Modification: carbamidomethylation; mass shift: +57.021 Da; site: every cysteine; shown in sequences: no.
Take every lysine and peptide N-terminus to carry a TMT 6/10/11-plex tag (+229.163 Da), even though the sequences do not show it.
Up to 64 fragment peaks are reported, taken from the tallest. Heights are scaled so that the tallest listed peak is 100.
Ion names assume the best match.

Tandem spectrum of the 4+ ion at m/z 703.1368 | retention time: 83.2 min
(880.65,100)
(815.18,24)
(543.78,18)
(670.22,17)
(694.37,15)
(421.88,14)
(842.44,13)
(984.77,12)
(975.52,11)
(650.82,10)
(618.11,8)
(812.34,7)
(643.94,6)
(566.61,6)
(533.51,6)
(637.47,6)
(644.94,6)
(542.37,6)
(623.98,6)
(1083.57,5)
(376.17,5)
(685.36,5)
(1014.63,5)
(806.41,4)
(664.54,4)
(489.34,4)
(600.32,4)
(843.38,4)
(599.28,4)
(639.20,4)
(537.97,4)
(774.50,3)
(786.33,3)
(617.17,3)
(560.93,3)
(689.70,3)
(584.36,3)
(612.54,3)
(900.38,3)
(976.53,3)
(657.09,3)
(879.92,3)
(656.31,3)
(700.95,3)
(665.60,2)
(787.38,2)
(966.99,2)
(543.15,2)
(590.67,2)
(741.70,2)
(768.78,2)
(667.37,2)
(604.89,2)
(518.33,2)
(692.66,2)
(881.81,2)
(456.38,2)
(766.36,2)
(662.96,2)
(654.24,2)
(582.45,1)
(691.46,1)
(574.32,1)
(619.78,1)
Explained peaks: 376.17 y1, 421.88 y5++, 489.34 y2, 543.78 y10+++, 584.36 b3, 656.31 b10-H3PO4++, 685.36 b4, 786.33 b5, 815.18 y10++, 842.44 y5, 843.38 y5 isotope, 900.38 b6, 975.52 b13-H2O++, 984.77 b13++, 1083.57 b8-H3PO4
Sequence: LLQTTNNS[Phospho]PMNSKPQQIK
Match confidence: 0.98
Not ruled out: none
PTMs: phosphorylation on S8; Calculated monoisotopic mass: 2808.5178 Da; Error: +0.1 ppm; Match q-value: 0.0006; From protein: GTP-binding protein 1 (GTPBP1, O00178); Order taken from the database: L1-Q3, N7-S8, P9-K13, P14-Q16

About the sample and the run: This sample is of Homo sapiens origin. Protease: trypsin. The spectra come from Orbitrap Fusion Lumos, and fragmentation was by CID. Fragments were measured at unit resolution, so match them within 0.5 m/z.